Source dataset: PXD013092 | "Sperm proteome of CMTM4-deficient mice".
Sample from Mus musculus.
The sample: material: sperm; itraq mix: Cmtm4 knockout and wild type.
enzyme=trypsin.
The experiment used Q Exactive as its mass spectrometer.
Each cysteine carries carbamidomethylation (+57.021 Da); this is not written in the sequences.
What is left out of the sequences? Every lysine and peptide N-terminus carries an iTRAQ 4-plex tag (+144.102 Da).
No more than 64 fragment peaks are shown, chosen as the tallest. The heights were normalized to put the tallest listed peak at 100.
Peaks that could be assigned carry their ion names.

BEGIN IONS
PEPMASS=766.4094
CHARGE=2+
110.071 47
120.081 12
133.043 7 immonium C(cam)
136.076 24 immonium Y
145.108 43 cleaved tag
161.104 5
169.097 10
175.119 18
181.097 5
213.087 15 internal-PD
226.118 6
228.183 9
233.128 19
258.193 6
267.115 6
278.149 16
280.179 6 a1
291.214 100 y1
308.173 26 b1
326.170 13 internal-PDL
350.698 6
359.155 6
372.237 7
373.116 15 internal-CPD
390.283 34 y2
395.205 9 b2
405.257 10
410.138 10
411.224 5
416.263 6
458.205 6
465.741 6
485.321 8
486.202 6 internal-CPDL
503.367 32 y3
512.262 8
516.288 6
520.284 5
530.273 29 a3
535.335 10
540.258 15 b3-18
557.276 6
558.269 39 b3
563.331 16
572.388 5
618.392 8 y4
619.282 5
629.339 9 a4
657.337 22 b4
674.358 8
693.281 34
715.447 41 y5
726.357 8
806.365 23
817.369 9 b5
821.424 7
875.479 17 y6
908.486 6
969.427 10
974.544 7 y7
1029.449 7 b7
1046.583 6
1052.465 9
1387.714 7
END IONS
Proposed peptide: YSYVCPDLVK (99%)
Elemental formula: C65[13C]6H110N14[15N]2O19S
Calculated mass: 1530.7996 Da
Bonds covered: 9 of 9
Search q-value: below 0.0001
Organism: Mus musculus
Observed mass: 1530.804 Da
Stretches of unproven order: none